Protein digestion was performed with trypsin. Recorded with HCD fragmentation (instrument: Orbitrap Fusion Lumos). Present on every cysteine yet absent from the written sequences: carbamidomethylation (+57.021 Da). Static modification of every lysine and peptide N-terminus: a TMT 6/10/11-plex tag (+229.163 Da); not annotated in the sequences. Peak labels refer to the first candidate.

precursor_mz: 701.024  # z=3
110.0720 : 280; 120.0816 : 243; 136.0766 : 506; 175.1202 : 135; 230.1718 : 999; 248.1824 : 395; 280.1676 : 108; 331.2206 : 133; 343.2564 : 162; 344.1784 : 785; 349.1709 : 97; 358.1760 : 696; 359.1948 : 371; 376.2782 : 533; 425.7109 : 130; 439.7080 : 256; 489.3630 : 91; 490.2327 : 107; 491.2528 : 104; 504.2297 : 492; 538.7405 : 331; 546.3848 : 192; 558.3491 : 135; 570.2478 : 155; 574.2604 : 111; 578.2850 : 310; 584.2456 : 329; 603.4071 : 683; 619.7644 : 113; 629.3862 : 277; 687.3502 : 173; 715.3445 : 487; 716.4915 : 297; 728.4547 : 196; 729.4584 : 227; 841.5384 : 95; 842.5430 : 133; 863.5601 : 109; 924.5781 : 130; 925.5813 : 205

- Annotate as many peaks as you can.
    376.2782 y(1)
  489.3630 y(2)
  546.3848 y(3)
  603.4071 y(4)
  716.4915 y(5)
  863.5601 y(6)
  331.2206 b(1)
  491.2528 b(2)
  578.2850 b(3)
  715.3445 b(4)
  358.1760 b(4)²⁺
  439.7080 b(5)²⁺
  504.2297 b(6)²⁺
  584.2456 b(7)²⁺
  619.7644 b(8)²⁺
  349.1709 b(4)-H2O²⁺
  687.3502 a(4)
  110.0720 H immonium
  120.0816 F immonium
  136.0766 Y immonium
  230.1718 intact tag

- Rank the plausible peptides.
  TCSHYECAFLGGLK
Chance of being right: 0.99

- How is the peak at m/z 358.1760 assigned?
  The annotation at m/z 358.1760 is b(4)²⁺, which stands for the first 4 residues (TCSH), charge 2+.

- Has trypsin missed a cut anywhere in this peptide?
  Zero missed sites.

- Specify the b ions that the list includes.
  b1, b2, b3, b4, b5, b6, b7 and b8.